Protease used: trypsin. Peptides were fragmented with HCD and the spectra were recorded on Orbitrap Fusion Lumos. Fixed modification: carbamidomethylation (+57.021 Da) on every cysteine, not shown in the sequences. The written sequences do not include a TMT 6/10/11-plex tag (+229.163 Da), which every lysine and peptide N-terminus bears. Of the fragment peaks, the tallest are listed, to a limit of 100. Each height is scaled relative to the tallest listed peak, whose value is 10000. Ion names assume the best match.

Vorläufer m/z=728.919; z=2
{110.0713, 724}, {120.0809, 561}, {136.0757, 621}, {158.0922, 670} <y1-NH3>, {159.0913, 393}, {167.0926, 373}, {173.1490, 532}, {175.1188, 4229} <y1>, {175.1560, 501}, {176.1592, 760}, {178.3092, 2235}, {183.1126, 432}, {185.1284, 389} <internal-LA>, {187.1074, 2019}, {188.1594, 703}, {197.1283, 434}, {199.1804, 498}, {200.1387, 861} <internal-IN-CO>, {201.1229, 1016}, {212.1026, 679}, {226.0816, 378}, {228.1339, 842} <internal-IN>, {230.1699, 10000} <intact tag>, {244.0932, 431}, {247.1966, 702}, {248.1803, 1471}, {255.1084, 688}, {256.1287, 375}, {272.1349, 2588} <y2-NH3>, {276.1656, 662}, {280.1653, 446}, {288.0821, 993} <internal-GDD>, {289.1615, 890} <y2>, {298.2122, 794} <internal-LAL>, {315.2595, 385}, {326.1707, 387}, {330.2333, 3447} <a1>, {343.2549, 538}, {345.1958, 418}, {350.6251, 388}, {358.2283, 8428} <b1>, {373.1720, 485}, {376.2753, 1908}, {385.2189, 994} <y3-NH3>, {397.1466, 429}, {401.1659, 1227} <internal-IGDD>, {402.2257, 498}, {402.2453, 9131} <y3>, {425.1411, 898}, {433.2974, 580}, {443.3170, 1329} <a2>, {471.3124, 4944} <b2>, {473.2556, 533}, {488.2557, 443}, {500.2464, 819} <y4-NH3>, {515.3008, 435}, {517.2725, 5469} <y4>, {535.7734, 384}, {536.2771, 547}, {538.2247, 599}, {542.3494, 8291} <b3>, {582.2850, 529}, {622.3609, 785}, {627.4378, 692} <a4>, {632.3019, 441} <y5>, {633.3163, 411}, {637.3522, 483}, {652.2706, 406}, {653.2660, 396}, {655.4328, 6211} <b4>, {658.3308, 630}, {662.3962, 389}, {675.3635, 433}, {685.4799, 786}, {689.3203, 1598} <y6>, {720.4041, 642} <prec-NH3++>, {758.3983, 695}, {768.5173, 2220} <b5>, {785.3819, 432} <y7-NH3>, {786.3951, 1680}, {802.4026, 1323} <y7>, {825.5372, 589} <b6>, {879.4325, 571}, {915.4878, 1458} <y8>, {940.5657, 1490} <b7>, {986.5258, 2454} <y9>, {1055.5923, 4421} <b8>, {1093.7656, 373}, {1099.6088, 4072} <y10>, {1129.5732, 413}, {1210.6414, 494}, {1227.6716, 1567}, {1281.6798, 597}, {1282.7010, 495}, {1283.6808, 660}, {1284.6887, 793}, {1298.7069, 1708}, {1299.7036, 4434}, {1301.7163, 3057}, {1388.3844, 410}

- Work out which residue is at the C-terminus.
  R, arginine.

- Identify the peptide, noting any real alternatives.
  QLALIGDDINR
Posterior probability: 99%

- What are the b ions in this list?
  b1, b2, b3, b4, b5, b6, b7 and b8.

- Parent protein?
  Bcl-2 homologous antagonist/killer (Bak1, O08734), residues 75 to 85.

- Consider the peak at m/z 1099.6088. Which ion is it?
  mz=1099.6088; ion=y10; description=the last 10 residues (LALIGDDINR), charge 1+